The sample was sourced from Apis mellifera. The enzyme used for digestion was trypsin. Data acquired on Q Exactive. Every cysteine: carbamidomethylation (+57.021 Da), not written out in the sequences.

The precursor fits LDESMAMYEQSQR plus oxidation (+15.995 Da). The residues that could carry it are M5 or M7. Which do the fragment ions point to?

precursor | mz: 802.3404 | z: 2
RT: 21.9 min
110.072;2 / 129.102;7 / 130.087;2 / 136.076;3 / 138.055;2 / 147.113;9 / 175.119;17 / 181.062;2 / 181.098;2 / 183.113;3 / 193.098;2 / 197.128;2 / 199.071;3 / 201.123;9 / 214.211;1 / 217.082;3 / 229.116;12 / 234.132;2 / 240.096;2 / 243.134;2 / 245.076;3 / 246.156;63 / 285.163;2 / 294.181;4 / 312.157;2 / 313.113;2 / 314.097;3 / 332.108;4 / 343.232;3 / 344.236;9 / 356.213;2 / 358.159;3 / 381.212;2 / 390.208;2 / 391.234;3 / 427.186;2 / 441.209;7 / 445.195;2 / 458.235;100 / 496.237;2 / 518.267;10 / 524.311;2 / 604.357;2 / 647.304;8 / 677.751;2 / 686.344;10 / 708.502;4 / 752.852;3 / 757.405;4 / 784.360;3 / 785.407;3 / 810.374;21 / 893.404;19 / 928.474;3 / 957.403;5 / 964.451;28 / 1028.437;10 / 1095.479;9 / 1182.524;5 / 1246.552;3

Position of the modification: M7. Written out: LDESMAM(+15.99)YEQSQR. The ion evidence from y7 at 957.403 and y8 at 1028.437 matches a modified M7 and not a modification on M5.

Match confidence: 99%
Annotated peaks: 175.119 y1; 390.208 y3; 518.267 y4; 647.304 y5; 810.374 y6; 957.403 y7; 1028.437 y8; 229.116 b2; 358.159 b3; 445.195 b4; 893.404 y7-CH4SO; 1095.479 y9-CH4SO; 427.186 b4-H2O; 201.123 a2; 314.097 internal-DES-H2O; 332.108 internal-DES; 136.076 imm(Y)